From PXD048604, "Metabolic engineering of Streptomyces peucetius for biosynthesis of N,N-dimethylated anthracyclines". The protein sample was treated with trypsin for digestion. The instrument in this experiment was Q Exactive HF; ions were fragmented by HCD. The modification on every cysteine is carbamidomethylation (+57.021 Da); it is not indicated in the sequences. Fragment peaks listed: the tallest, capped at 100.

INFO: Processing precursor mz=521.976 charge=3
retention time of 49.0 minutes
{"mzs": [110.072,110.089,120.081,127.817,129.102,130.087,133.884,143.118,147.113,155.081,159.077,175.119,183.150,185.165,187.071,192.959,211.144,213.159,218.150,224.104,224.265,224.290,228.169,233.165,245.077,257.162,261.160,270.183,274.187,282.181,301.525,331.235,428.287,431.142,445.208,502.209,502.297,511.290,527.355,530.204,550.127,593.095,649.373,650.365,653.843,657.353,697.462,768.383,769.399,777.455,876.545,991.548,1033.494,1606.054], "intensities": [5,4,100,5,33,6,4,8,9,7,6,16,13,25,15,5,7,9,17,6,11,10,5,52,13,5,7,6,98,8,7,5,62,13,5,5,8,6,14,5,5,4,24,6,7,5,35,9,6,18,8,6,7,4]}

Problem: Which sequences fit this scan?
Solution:
* LVGPSGEQVGIVPLAK - 0.99

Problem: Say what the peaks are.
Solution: y1-H2O (129.102), y1-NH3 (130.087), y1 (147.113), a2 (185.165), b2 (213.159), y2 (218.150), b3 (270.183), int. PLA (282.181), y3 (331.235), y4 (428.287), b6 (511.290), y5 (527.355), y7 (697.462), b8 (768.383)

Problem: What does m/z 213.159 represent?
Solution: Assignment for m/z 213.159: b2, i.e. the first 2 residues (LV), charge 1+.

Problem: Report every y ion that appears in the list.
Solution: y1, y2, y3, y4, y5 and y7.